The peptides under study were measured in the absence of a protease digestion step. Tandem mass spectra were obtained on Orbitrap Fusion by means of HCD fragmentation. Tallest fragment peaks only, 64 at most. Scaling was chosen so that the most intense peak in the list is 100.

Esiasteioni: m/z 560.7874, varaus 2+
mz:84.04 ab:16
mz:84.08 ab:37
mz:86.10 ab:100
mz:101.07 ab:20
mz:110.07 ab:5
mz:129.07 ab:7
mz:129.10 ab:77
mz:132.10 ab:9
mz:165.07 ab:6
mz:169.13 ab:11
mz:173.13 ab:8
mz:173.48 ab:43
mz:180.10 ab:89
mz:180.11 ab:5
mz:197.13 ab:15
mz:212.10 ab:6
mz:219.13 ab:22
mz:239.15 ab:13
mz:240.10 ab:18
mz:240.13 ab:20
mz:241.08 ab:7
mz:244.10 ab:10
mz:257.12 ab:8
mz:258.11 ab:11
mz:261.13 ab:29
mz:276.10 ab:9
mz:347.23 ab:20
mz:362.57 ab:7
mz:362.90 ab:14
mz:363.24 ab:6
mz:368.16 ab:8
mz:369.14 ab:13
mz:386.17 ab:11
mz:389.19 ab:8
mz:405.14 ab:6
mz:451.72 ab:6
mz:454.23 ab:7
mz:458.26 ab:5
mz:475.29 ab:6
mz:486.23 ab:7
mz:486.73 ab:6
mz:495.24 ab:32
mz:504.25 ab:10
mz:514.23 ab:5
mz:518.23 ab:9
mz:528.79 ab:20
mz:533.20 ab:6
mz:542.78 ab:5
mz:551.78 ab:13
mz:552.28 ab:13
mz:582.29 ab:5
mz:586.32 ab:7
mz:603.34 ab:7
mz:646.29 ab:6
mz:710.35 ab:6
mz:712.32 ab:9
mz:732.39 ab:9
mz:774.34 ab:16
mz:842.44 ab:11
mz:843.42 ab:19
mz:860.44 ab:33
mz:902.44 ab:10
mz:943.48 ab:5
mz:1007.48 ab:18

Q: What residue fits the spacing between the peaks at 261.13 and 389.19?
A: The two peaks differ by 128.06; this matches glutamine (Q), residue mass 128.06.

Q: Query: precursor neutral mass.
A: 1119.560 Da, i.e. (m/z − 1.00728) × 2.

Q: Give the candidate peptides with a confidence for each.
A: IM[Oxidation]QEQQKSL (confidence 0.99)

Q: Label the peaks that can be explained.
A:
84.04,immonium E-H2O
84.08,immonium K-NH3
86.10,immonium L/I
101.07,immonium Q
132.10,y1
197.13,b2-CH4SO
219.13,y2
240.10,QE-H2O internal
257.12,QQ internal
258.11,QE internal
261.13,b2
276.10,M[Oxidation]Q internal
347.23,y3
368.16,QEQ-H2O internal
386.17,QEQ internal
389.19,b3
405.14,M[Oxidation]QE internal
451.72,b7(2+)
454.23,b4-CH4SO
458.26,y4-NH3
475.29,y4
486.23,b8-H2O(2+)
486.73,b8-NH3(2+)
495.24,b8(2+)
504.25,y8(2+)
514.23,QEQQ internal
518.23,b4
528.79,prec-CH4SO(2+)
533.20,M[Oxidation]QEQ internal
551.78,prec-H2O(2+)
552.28,prec-NH3(2+)
582.29,b5-CH4SO
586.32,y5-NH3
603.34,y5
646.29,b5
710.35,b6-CH4SO
732.39,y6
774.34,b6
842.44,y7-H2O
843.42,y7-NH3
860.44,y7
902.44,b7
943.48,y8-CH4SO
1007.48,y8

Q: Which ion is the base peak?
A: Peak m/z 86.10 -> immonium L/I: the immonium ion of leucine or isoleucine.

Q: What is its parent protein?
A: SCY1-like protein 2 (SCYL2, Q6P3W7), residues 615 to 623.

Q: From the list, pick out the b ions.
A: b2, b3, b4, b5, b6, b7 and b8.

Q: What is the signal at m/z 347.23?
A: The peak at m/z 347.23 comes from y3, that is, the last 3 residues (KSL), charge 1+.